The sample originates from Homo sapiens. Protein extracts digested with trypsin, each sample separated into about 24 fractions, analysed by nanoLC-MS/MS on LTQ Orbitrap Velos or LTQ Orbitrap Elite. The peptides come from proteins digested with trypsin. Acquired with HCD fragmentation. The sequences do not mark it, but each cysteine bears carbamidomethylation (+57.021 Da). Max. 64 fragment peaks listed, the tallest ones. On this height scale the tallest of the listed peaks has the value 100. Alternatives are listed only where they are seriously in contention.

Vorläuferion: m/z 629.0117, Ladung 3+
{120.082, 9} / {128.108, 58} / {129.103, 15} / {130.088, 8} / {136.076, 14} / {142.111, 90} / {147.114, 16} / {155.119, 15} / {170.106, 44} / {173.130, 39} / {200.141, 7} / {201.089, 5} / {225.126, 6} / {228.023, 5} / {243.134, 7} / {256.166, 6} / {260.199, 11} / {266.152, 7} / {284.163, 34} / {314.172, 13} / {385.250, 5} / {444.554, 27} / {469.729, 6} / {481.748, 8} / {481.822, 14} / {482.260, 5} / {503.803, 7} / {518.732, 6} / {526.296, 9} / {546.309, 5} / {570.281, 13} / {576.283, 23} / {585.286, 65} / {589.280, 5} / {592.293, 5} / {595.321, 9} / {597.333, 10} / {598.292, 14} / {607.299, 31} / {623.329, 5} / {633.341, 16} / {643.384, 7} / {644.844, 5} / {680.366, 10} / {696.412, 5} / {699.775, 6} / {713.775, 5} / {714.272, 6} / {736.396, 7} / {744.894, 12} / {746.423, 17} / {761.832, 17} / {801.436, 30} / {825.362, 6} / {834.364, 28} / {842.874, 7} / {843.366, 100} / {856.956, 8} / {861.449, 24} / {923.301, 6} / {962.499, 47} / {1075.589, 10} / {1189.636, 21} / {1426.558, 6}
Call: (+42.01)-LQLEAVNITDLSENRK
Conf.: 99%
Other possibilities: n/a
Mods: acetylation on the N-terminus
Chemical formula: C80H137N23O29
Theoretical neutral mass: 1883.9953 Da
Intensity explained: 37%
Source protein: Interleukin-1 receptor antagonist protein (IL1RN, P18510)
Protein positions: 103-118
Organism: Homo sapiens
Order taken from the database: L1-Q2, E13-R15
What each peak is: 128.108: a1, 129.103: y1-H2O, 130.088: y1-NH3, 147.114: y1, 256.166: a2, 266.152: b2-H2O, 284.163: b2, 314.172: internal LEA, 481.748: y8++, 526.296: b4, 546.309: y4, 595.321: y10++, 597.333: b5, 623.329: parent-NH3+++, 633.341: y5, 644.844: y11++, 680.366: y12++, 696.412: b6, 744.894: y13++, 746.423: y6, 801.436: y14++, 856.956: y15-NH3++, 861.449: y7, 962.499: y8, 1075.589: y9, 1189.636: y10